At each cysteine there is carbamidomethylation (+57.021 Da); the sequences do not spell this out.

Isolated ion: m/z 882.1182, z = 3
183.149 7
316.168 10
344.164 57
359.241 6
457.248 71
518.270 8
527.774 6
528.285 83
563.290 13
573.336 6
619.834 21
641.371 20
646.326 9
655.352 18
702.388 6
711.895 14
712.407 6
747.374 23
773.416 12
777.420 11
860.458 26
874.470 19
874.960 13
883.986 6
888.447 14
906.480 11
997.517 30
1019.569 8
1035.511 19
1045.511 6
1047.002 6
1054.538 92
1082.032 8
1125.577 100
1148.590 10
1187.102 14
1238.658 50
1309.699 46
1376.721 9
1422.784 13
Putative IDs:
* AVTPLAEEEEAKDLLFDAEVDAIR 90%
Modified residues: none; Molecular formula: C116H186N28O42; Error: +1.8 ppm; Explained intensity: 19%; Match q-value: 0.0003; Protein match: lycopene beta-cyclase (LCYB, D8LTG3); Location: 482-505; Protein's organism: Ectocarpus siliculosus; Measured neutral mass: 2643.333 Da
Fragment assignments:
* 359.241 = y3
* 457.248 = y4-NH3
* 573.336 = y5
* 702.388 = y6
* 773.416 = y7
* 888.447 = y8
* 1035.511 = y9
* 1082.032 = y19++
* 1148.590 = y10
* 1187.102 = y21++
* 1376.721 = y12

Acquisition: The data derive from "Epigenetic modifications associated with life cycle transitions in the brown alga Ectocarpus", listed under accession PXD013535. This one is from Ectocarpus siliculosus. Sample conditions: strain: Ec32; material: histones from isolated nuclei; extract: acid-extracted histones, SDS-PAGE gel band, protease digest. Protease used: trypsin. How were the spectra acquired? On Q Exactive HF-X, using HCD.